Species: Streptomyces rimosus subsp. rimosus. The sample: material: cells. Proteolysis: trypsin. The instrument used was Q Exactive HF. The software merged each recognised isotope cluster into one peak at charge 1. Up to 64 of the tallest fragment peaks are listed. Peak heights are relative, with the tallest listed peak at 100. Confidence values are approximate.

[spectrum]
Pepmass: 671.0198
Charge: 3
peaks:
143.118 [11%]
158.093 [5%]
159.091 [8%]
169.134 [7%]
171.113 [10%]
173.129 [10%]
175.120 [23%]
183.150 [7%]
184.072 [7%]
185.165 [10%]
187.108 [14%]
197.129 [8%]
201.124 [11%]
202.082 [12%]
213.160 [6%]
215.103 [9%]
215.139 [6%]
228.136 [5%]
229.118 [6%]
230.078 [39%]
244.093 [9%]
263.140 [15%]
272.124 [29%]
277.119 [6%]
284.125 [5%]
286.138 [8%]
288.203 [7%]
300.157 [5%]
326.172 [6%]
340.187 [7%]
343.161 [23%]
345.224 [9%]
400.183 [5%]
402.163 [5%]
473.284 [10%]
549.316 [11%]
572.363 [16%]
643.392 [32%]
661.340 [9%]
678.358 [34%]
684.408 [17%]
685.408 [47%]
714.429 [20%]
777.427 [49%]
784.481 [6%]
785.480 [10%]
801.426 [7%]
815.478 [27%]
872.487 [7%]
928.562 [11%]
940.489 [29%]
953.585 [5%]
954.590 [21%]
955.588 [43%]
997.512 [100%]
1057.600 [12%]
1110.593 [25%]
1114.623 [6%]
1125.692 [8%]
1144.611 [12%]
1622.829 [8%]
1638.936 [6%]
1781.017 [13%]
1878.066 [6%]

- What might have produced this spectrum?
  GTQDPLENVELTAAVQGLR (confidence 99%)

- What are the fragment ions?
  m/z 158.093: y1-NH3
m/z 175.120: y1
m/z 288.203: y2
m/z 345.224: y3
m/z 402.163: b4
m/z 473.284: y4
m/z 643.392: y6
m/z 714.429: y7
m/z 815.478: y8
m/z 928.562: y9
m/z 1057.600: y10

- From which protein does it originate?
  Trypsin-co-occurring domain-containing protein (SRIMR7_08355, A0ABY3YXE1), residues 2 to 20.

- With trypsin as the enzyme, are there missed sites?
  Zero.

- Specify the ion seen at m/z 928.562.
  The peak at m/z 928.562 belongs to y9, i.e. the last 9 residues (LTAAVQGLR), charge 1+.

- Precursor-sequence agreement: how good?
  The calculated m/z comes out at 671.0200, for an error of -0.3 ppm.